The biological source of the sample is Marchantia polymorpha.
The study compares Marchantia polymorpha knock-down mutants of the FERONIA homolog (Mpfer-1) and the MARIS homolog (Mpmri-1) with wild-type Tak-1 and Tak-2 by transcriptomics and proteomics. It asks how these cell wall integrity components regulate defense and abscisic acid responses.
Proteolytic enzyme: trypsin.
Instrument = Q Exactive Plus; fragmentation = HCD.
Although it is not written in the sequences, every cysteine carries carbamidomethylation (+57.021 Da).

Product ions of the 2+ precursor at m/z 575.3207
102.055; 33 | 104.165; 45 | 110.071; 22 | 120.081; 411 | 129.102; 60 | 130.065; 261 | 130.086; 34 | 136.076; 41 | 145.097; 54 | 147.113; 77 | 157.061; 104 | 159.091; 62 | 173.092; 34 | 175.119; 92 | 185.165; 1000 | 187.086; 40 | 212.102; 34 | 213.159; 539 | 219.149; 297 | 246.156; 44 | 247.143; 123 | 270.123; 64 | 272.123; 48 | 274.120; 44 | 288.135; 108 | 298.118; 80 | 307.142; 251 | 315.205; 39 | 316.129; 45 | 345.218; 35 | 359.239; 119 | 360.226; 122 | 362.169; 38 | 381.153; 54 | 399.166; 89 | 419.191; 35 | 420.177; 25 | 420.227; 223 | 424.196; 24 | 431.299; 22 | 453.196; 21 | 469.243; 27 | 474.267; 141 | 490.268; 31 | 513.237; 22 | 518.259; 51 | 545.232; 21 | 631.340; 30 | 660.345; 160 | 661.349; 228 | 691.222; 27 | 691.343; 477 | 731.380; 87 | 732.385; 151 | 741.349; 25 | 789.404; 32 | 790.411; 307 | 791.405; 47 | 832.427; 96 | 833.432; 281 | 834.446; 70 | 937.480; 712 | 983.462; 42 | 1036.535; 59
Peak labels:
- y1 +K, 147.113
- y2 +C, 307.142
- y3 +L, 420.227
- y6 +DGV, 691.343
- y7 +V, 790.411
- y8 +F, 937.480
- y8++, 469.243
- b2 +LV, 213.159
- b3 +F, 360.226
- b6 +VDG, 631.340
- y1-H2O, 129.102
- y1-NH3, 130.086
- a2, 185.165
- internal-VF-CO, 219.149
- internal-VF, 247.143
- internal-VDG, 272.123
- internal-LC, 274.120
- internal-FVD, 362.169
- internal-FVDG, 419.191
- immonium F, 120.081
Interpretation: LVFVDGVLCK
Estimated confidence: confident, 99%
Modified residues: only the fixed ones | Formula: C53H88N12O14S | Error: +0.4 ppm | Intensity explained: 61% | Cleavages seen: 7 of 9
Probable co-eluting peptide: EWTAWDIAR/2 at m/z 574.28, with y1 175.119, y2 246.156, b2 316.129, y3 359.239, y4 474.267, y5 660.345, y6 731.380, y7 832.427